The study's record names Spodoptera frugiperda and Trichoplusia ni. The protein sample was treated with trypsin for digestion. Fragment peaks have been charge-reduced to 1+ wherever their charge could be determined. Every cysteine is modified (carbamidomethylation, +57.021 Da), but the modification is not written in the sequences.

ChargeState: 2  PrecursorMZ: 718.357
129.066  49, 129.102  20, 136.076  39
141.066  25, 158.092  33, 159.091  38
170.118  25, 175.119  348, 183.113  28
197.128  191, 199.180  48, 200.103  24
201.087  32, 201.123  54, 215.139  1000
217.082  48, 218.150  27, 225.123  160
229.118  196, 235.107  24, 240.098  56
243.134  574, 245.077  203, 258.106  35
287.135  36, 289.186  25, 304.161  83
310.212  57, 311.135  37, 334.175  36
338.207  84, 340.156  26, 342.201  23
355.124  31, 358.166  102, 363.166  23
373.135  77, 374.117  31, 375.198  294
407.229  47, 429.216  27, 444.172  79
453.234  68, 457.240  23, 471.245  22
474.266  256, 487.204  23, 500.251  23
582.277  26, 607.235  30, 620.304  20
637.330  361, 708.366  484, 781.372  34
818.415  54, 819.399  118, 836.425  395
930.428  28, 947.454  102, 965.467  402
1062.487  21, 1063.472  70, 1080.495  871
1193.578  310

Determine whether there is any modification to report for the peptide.
The answer is no.

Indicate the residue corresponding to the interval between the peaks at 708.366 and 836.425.
Gap of 128.059 observed, consistent with residue mass 128.059 for glutamine (Q).

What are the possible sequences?
#1 ELIDEQAYVAER: firm, 99%

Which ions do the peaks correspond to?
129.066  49 ?, 129.102  20 ?, 136.076  39 Y immonium
141.066  25 ?, 158.092  33 y1-NH3, 159.091  38 ?
170.118  25 ?, 175.119  348 y1, 183.113  28 ?
197.128  191 ?, 199.180  48 ?, 200.103  24 int QA
201.087  32 int AE, 201.123  54 int ID-CO, 215.139  1000 a2
217.082  48 int DE-CO, 218.150  27 ?, 225.123  160 b2-H2O
229.118  196 int ID, 235.107  24 int AY, 240.098  56 int EQ-H2O
243.134  574 b2, 245.077  203 int DE, 258.106  35 int EQ
287.135  36 y2-NH3, 289.186  25 ?, 304.161  83 y2
310.212  57 ?, 311.135  37 ?, 334.175  36 int AYV
338.207  84 b3-H2O, 340.156  26 ?, 342.201  23 int LID
355.124  31 int DEQ-H2O, 358.166  102 ?, 363.166  23 int QAY
373.135  77 int DEQ, 374.117  31 ?, 375.198  294 y3
407.229  47 ?, 429.216  27 ?, 444.172  79 int DEQA
453.234  68 b4-H2O, 457.240  23 y4-NH3, 471.245  22 b4
474.266  256 y4, 487.204  23 ?, 500.251  23 ?
582.277  26 b5-H2O, 607.235  30 ?, 620.304  20 y5-NH3
637.330  361 y5, 708.366  484 y6, 781.372  34 b7-H2O
818.415  54 y7-H2O, 819.399  118 y7-NH3, 836.425  395 y7
930.428  28 ?, 947.454  102 y8-H2O, 965.467  402 y8
1062.487  21 y9-H2O, 1063.472  70 y9-NH3, 1080.495  871 y9
1193.578  310 y10